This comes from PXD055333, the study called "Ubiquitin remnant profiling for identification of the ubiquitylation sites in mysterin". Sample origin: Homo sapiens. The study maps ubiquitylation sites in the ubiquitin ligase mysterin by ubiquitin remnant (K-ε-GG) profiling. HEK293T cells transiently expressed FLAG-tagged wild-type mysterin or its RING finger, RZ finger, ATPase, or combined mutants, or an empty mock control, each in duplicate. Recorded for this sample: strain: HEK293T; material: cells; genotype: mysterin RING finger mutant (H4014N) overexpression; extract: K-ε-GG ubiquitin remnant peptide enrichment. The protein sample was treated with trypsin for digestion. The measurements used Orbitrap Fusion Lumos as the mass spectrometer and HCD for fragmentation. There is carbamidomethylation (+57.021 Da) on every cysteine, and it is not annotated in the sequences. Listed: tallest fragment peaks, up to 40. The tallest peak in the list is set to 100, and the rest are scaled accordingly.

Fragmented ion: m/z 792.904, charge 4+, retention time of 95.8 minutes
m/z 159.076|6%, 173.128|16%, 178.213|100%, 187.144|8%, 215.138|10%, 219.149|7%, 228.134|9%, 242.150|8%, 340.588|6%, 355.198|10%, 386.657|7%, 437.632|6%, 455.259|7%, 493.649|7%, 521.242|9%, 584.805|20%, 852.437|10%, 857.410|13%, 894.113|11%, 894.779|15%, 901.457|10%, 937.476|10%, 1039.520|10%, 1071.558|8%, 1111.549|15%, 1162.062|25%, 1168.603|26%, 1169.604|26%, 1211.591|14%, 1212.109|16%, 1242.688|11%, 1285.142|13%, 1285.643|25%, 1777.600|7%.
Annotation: 1169.604 y9+i | 1168.603 y9 | 1285.643 y20(2+)+i | 1162.062 y18(2+) | 584.805 y9(2+) | 1212.109 b21-18(2+) | 1111.549 y17(2+) | 1211.591 y19(2+) | 857.410 y6 | 1285.142 y20(2+) | 355.198 b4-18 | 1039.520 y15(2+) | 1071.558 y8 | 159.076 b2
Rank 1: SALTVQFVTGSFIEK[+114.0429]YDPTIEDFYRK (0.90)
Mods: a diglycine remnant of ubiquitin on K15
Formula: C146H218N34O45
Intensity explained: 45%
Bonds covered: 9 of 25
Protein match: Ras-related protein Rap-2b (RAP2B, P61225)
Protein positions: 17-42
Taxon: Homo sapiens
Neutral mass: 3167.587 Da